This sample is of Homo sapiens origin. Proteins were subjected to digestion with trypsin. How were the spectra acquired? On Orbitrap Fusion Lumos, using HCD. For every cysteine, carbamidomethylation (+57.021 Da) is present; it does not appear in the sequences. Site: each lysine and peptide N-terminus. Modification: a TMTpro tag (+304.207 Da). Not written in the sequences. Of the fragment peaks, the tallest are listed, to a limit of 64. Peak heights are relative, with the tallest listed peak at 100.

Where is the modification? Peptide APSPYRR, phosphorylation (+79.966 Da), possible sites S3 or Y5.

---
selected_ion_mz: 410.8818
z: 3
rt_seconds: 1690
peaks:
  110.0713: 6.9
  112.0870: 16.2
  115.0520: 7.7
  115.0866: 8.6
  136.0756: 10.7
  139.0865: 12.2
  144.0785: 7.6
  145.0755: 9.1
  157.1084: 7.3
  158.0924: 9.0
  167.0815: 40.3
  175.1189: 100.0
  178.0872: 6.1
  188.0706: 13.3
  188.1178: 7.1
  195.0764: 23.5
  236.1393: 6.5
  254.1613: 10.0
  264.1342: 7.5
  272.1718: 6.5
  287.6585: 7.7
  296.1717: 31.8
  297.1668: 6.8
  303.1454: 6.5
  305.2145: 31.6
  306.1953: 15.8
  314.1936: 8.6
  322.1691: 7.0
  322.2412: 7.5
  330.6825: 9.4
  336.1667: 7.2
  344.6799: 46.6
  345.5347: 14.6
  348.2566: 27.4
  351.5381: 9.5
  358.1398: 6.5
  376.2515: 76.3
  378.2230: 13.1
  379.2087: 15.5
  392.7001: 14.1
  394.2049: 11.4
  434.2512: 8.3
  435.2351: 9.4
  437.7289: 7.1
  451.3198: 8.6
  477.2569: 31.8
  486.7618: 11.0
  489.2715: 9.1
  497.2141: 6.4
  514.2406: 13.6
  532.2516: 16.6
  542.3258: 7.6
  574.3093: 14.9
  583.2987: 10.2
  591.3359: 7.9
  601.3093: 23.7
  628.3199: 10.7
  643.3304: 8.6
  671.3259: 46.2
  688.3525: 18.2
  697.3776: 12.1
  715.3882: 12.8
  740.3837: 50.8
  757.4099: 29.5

Take y4++ at 296.1717 and y4 at 591.3359: this evidence fits S3 and not Y5. The modification resides on S3; written in full, APS[Phospho]PYRR.

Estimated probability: 99%
Identified fragments:
* 175.1189 = y1
* 591.3359 = y4
* 296.1717 = y4++
* 376.2515 = b1
* 157.1084 = y1-H2O
* 158.0924 = y1-NH3
* 314.1936 = y2-NH3
* 477.2569 = y3-NH3
* 574.3093 = y4-NH3
* 287.6585 = y4-NH3++
* 330.6825 = y5-H3PO4++
* 757.4099 = y6-H3PO4
* 379.2087 = y6-H3PO4++
* 542.3258 = b3-H3PO4
* 348.2566 = a1
* 378.2230 = p-H3PO4+++
* 112.0870 = imm(R-NH3)
* 136.0756 = imm(Y)
* 305.2145 = cleaved tag